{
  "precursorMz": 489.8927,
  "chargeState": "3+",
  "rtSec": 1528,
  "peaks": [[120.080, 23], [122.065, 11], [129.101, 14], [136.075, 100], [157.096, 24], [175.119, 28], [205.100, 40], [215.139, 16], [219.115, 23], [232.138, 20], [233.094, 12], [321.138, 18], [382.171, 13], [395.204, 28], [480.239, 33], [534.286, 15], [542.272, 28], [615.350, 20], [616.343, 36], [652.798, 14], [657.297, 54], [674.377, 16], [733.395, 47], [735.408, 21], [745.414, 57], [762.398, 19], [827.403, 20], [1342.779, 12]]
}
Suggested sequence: YPNHEAVDFYGR - 99%
Theoretical neutral mass: 1466.6579 Da | Matched intensity: 44% | Measured neutral mass: 1466.656 Da
Ions assigned:
175.119: y1 +R
232.138: y2 +G
395.204: y3 +Y
542.272: y4 +F
657.297: y5 +D
827.403: y7 +AV
652.798: y11(2+)
321.138: b5(2+)
120.080: immonium F
136.075: immonium Y

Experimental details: The protease used was trypsin. Instrument: Orbitrap Exploris 480, HCD.